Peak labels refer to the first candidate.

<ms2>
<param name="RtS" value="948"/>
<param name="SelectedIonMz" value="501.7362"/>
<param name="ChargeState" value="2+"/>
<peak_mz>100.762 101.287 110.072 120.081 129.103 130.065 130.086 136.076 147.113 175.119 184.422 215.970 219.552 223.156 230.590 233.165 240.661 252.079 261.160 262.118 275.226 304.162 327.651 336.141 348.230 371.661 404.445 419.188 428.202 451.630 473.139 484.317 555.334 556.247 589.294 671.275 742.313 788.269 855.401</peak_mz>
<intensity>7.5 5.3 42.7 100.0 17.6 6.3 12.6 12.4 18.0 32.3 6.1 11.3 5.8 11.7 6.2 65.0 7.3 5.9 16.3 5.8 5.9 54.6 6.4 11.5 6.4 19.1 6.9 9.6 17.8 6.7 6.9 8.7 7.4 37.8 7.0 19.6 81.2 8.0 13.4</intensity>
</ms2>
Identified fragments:
110.072	immonium H
120.081	immonium F
175.119	y1
233.165	a2
261.160	b2
304.162	y2
336.141	y5^2+
371.661	y6^2+
419.188	y3
428.202	y7^2+
556.247	y4
671.275	y5
742.313	y6
855.401	y7
Assignment: FLADHDER - near certain, 99%
Explained intensity: 71%; Backbone bonds with an ion: 7 of 7; Protein match: Universal stress protein Rv2624c (Rv2624c, P9WFD5); Position in protein: 227-234

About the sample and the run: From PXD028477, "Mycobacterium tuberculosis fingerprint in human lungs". The study covers Homo sapiens and Mycobacterium tuberculosis H37Rv. EBC lyophilised; 35 µg protein in 5% SDS, TCEP/chloroacetamide, S-Trap trypsin digestion; nanoLC C18 50 cm, 60 min gradient, Q Exactive HF-X DDA top12 HCD; Mascot search against human and M. tuberculosis H37Rv. Digestion of the proteins employed trypsin. Data were collected on Q Exactive HF-X.